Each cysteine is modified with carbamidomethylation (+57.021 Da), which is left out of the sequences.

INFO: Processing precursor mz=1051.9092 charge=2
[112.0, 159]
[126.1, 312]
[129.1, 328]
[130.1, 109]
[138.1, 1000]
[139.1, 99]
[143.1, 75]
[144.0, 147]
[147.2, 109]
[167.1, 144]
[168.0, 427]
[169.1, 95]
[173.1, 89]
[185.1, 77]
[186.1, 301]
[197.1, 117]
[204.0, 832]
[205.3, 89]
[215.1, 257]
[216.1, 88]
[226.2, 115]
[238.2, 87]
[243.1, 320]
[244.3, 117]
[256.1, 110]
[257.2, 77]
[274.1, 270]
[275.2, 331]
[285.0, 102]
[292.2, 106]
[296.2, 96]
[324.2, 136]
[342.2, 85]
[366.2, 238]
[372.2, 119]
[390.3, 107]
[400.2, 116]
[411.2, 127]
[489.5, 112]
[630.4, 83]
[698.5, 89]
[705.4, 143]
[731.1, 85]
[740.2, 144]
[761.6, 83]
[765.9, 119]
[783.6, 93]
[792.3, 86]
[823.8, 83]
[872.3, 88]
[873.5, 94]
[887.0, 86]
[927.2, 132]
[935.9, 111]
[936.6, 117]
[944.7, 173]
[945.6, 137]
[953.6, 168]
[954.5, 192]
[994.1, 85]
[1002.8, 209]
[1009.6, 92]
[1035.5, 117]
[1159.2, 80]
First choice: no reliable match

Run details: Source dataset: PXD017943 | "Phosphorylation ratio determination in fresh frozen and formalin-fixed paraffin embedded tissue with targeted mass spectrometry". The sample analysed here came from Homo sapiens. Conditions of this sample: material: fresh frozen brain tissue; clinical group: normal brain. Spectrometer: Orbitrap Fusion Lumos. Expect fragment mass errors of up to 0.5 m/z.